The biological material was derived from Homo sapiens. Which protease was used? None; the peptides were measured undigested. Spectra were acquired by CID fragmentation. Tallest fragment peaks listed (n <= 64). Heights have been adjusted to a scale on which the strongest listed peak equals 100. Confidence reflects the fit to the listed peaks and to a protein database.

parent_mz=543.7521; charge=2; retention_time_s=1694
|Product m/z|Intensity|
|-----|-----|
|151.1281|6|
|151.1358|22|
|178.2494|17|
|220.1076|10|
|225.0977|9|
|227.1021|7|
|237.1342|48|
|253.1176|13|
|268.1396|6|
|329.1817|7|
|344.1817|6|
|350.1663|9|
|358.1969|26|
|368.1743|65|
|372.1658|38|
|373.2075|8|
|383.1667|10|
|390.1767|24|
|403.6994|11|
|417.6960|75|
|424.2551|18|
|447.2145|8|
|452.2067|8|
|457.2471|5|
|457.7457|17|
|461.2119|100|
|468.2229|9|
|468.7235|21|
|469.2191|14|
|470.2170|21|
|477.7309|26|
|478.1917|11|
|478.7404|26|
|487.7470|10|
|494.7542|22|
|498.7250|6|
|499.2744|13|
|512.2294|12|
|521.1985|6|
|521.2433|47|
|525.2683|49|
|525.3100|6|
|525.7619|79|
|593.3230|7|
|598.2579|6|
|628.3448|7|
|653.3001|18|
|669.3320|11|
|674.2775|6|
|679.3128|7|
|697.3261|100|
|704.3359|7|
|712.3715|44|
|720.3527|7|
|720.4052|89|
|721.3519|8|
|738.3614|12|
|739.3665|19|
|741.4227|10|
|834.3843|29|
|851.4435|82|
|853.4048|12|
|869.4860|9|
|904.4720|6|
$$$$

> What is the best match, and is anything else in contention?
{"(-17.03)-QRDNTVHSF": "secure, 99%"}

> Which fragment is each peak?
253.12 y2 | 268.14 b2 | 372.17 y3-H2O | 383.17 b3 | 390.18 y3 | 417.70 b7^2 | 452.21 b8-H2O^2 | 461.21 b8^2 | 598.26 b5 | 669.33 a6 | 679.31 b6-H2O | 697.33 b6 | 704.34 y6 | 834.38 b7

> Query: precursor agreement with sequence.
Theoretical m/z 543.7518; mass error +0.6 ppm.